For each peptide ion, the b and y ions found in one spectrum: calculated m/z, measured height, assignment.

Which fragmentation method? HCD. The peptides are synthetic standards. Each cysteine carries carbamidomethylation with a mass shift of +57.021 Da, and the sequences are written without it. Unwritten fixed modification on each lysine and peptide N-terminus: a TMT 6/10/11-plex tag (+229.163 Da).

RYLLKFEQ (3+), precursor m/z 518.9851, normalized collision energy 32
147.076=916 (y(1)) | 193.639=167 (b(1)²⁺) | 275.171=125 (b(2)²⁺) | 276.119=125 (y(2)) | 331.713=125 (b(3)²⁺)
386.271=208 (b(1)) | 388.255=167 (b(4)²⁺) | 566.884=625 (b(5)²⁺) | 640.418=375 (b(6)²⁺) | 704.939=999 (b(7)²⁺)
780.445=250 (y(4)) | 893.529=208 (y(5))

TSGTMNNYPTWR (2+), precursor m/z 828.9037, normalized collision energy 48
175.119=999 (y(1)) | 331.218=440 (b(1)) | 361.198=240 (y(2)) | 418.250=260 (b(2)) | 475.271=380 (b(3))
559.299=350 (y(4)) | 576.319=899 (b(4)) | 707.360=350 (b(5)) | 722.362=140 (y(5)) | 821.402=430 (b(6))
836.405=50 (y(6)) | 935.445=270 (b(7)) | 950.448=50 (y(7)) | 1326.590=40 (y(11))

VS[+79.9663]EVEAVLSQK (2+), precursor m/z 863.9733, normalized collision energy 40
329.239=789 (b(1)) | 376.276=949 (y(1)) | 496.237=70 (b(2)) | 504.334=480 (y(2)) | 591.366=999 (y(3))
625.280=70 (b(3)) | 704.450=759 (y(4)) | 724.348=100 (b(4)) | 803.519=270 (y(5)) | 853.391=80 (b(5))
874.556=360 (y(6)) | 924.428=120 (b(6)) | 1003.599=280 (y(7)) | 1023.496=60 (b(7)) | 1102.667=140 (y(8))
1136.580=30 (b(8)) | 1231.710=100 (y(9))

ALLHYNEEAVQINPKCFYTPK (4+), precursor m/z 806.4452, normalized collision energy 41
237.168=30 (y(2)²⁺) | 301.207=90 (b(1)) | 332.721=310 (b(4)²⁺) | 376.276=130 (y(1)) | 414.291=360 (b(2))
471.274=270 (b(6)²⁺) | 473.328=559 (y(2)) | 527.375=999 (b(3)) | 535.795=330 (b(7)²⁺) | 574.376=100 (y(3))
600.317=320 (b(8)²⁺) | 635.835=220 (b(9)²⁺) | 664.434=370 (b(4)) | 685.369=50 (b(10)²⁺) | 701.402=30 (y(7)²⁺)
737.440=80 (y(4)) | 749.399=30 (b(11)²⁺) | 749.928=300 (y(8)²⁺) | 806.950=100 (y(9)²⁺) | 827.498=90 (b(5))
863.492=70 (y(10)²⁺) | 884.508=50 (y(5)) | 927.521=30 (y(11)²⁺) | 1012.574=50 (y(13)²⁺) | 1044.539=70 (y(6))
1199.626=40 (b(8)) | 1270.663=50 (b(9)) | 1369.731=30 (b(10)) | 1498.849=60 (y(8))

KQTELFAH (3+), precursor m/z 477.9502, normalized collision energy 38
156.077=869 (y(1)) | 227.114=140 (y(2)) | 294.218=10 (b(1)²⁺) | 358.247=30 (b(2)²⁺) | 374.182=20 (y(3))
408.771=80 (b(3)²⁺) | 473.292=999 (b(4)²⁺) | 529.834=789 (b(5)²⁺) | 603.368=440 (b(6)²⁺) | 638.887=130 (b(7)²⁺)
945.577=40 (b(4)) | 1058.661=20 (b(5))

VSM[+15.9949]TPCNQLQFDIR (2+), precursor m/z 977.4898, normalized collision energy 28
175.119=122 (y(1)) | 288.203=999 (y(2)) | 329.239=244 (b(1)) | 403.230=24 (y(3)) | 416.271=73 (b(2))
550.298=24 (y(4)) | 563.306=49 (b(3)) | 664.354=97 (b(4)) | 678.357=24 (y(5)) | 1290.626=97 (y(10))
1666.777=24 (b(12))

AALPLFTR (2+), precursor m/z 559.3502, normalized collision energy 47
175.119=699 (y(1)) | 276.167=110 (y(2)) | 301.207=509 (b(1)) | 372.244=859 (b(2)) | 423.235=50 (y(3))
485.328=999 (b(3)) | 536.319=20 (y(4)) | 582.381=70 (b(4)) | 633.372=120 (y(5)) | 695.465=120 (b(5))
746.456=20 (y(6)) | 817.493=40 (y(7))

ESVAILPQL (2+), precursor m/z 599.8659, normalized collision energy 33
132.102=10 (y(1)) | 260.160=100 (y(2)) | 357.213=899 (y(3)) | 359.213=20 (b(1)) | 446.245=30 (b(2))
470.297=60 (y(4)) | 545.313=110 (b(3)) | 616.350=500 (b(4)) | 729.434=999 (b(5)) | 842.518=929 (b(6))

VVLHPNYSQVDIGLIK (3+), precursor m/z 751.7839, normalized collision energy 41
329.239=280 (b(1)) | 330.236=30 (y(4)²⁺) | 339.729=200 (b(4)²⁺) | 376.276=639 (y(1)) | 388.255=30 (b(5)²⁺)
428.307=589 (b(2)) | 445.276=330 (b(6)²⁺) | 489.360=310 (y(2)) | 526.808=120 (b(7)²⁺) | 541.391=999 (b(3))
570.324=90 (b(8)²⁺) | 602.444=100 (y(3)) | 634.353=50 (b(9)²⁺) | 659.465=360 (y(4)) | 678.450=539 (b(4))
683.888=20 (b(10)²⁺) | 741.401=50 (b(11)²⁺) | 772.549=160 (y(5)) | 887.576=130 (y(6)) | 986.645=40 (y(7))
1201.735=10 (y(9))